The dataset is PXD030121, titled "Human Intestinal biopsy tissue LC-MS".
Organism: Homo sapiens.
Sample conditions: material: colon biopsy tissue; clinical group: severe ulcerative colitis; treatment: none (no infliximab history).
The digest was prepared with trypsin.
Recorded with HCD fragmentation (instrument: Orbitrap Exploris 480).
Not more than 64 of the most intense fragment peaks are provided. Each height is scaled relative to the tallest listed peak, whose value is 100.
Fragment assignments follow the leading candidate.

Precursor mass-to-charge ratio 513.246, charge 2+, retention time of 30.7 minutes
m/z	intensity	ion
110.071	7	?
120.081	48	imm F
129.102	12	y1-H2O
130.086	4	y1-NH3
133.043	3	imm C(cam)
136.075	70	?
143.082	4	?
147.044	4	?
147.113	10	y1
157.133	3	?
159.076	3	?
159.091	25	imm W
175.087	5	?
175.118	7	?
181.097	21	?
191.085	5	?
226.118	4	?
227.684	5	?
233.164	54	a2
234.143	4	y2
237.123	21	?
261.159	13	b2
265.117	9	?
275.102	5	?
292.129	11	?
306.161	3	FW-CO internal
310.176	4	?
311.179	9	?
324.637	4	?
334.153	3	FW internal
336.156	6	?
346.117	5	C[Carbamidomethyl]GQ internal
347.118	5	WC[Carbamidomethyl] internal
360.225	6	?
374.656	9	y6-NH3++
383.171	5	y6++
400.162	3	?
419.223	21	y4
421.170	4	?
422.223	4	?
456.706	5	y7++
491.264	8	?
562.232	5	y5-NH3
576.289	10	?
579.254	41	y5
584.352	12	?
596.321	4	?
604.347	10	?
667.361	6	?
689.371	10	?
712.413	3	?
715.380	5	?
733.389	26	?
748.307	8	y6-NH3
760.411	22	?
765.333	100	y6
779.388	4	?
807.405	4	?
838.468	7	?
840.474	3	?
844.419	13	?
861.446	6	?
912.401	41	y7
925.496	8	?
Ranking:
#1 IFWC[Carbamidomethyl]GQSK | near certain
Formula: C47H68N12O12S | Monoisotopic mass: 1024.4800 Da | Matched intensity: 53% | Protein match: Polyunsaturated fatty acid lipoxygenase ALOX15 (ALOX15, P16050) | Species: Homo sapiens | Neutral mass: 1024.477 Da